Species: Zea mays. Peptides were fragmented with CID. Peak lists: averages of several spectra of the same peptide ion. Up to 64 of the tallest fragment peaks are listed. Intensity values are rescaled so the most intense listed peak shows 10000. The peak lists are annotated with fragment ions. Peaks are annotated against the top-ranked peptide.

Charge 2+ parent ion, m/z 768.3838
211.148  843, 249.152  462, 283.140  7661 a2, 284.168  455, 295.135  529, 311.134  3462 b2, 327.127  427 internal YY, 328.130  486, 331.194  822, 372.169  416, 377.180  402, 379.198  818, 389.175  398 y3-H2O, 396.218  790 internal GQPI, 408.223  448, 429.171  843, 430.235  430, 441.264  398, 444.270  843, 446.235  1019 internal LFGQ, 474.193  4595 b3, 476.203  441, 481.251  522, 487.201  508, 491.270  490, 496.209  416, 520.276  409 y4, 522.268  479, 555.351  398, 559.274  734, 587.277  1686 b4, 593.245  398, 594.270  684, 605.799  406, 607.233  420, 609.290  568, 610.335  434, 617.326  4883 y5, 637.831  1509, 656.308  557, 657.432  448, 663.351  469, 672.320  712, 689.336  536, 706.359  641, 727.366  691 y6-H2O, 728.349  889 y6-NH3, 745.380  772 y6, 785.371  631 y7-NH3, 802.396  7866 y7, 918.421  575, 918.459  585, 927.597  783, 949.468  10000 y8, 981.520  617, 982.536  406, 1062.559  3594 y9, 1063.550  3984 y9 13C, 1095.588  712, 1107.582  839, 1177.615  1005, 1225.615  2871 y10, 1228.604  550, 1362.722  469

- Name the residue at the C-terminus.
  Lysine (K)

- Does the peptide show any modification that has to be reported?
  No, there is none to report.

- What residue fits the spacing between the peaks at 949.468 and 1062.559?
  Gap of 113.091 observed, consistent with residue mass 113.084 for leucine or isoleucine (L/I).

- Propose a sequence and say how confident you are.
  FYYLFGQPIEMK
Chance of being right: 0.99

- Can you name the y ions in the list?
  y4, y5, y6, y7, y8, y9 and y10.

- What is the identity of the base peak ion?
  The ion observed at m/z 949.468 is y8. It represents the last 8 residues (FGQPIEMK), charge 1+.

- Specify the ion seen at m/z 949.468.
  It is y8 at m/z 949.468: the last 8 residues (FGQPIEMK), charge 1+.